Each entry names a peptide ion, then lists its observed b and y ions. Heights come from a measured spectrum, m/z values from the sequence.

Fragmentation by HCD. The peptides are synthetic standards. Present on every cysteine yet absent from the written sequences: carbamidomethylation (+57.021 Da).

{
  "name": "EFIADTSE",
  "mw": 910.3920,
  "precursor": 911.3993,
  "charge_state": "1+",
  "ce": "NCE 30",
  "MZ": [148.060,235.092,277.118,336.140,390.202,461.239,576.266],
  "intensity": [3,22,100,13,37,7,6],
  "assignment": ["y1+","y2+","b2+","y3+","b3+","b4+","b5+"]
}

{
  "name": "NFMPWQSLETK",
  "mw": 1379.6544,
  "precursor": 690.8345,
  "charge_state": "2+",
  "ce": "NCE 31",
  "MZ": [147.113,248.160,262.119,377.203,393.159,490.287,494.759,560.279,577.319,705.378,891.457,988.510,1119.550],
  "intensity": [1,5,39,2,29,2,23,9,9,7,9,100,20],
  "assignment": ["y1+","y2+","b2+","y3+","b3+","y4+","y8++","y9++","y5+","y6+","y7+","y8+","y9+"]
}

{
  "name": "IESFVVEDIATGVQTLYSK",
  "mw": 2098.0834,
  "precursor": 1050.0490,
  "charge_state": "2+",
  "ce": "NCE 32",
  "MZ": [147.113,234.145,243.134,330.166,397.208,477.234,510.292,534.290,576.303,611.340,675.371,739.398,804.414,838.467,885.470,895.488,919.441,996.536,1032.525,1067.573,1180.657,1261.631,1295.684,1424.727,1523.795,1622.864,1856.964],
  "intensity": [14,43,73,52,55,23,28,7,36,43,12,52,6,15,4,72,15,80,6,100,43,5,56,70,65,19,4],
  "assignment": ["y1+","y2+","b2+","b3+","y3+","b4+","y4+","y10++","b5+","y5+","b6+","y6+","b7+","y7+","y16++","y8+","b8+","y9+","b9+","y10+","y11+","b12+","y12+","y13+","y14+","y15+","y17+"]
}

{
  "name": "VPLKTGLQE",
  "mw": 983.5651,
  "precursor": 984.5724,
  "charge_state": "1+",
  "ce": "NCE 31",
  "MZ": [197.128,276.119,310.213,438.307,539.355,547.272,596.377,675.367,709.461,788.451,837.519,885.504],
  "intensity": [60,8,54,98,83,17,41,94,100,23,84,58],
  "assignment": ["b2+","y2+","b3+","b4+","b5+","y5+","b6+","y6+","b7+","y7+","b8+","y8+"]
}

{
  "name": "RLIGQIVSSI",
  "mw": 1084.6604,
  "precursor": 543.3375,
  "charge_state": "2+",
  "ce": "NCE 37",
  "MZ": [132.102,219.134,270.192,284.682,306.166,341.224,383.277,434.274,440.298,568.357,681.441,780.509,867.541,954.573],
  "intensity": [32,45,3,6,9,2,9,1,10,100,89,31,18,5],
  "assignment": ["y1+","y2+","b2+","b5++","y3+","b6++","b3+","b8++","b4+","b5+","b6+","b7+","b8+","b9+"]
}

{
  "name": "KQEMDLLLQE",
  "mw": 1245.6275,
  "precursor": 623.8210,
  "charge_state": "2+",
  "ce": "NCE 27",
  "MZ": [148.060,257.161,276.119,373.181,386.203,389.203,429.723,486.265,502.287,517.244,550.294,632.271,745.355,858.439,971.523,1099.582],
  "intensity": [18,2,54,4,3,17,12,9,3,4,2,8,36,100,59,8],
  "assignment": ["y1+","b2+","y2+","b6++","b3+","y3+","b7++","b8++","y4+","b4+","b9++","b5+","b6+","b7+","b8+","b9+"]
}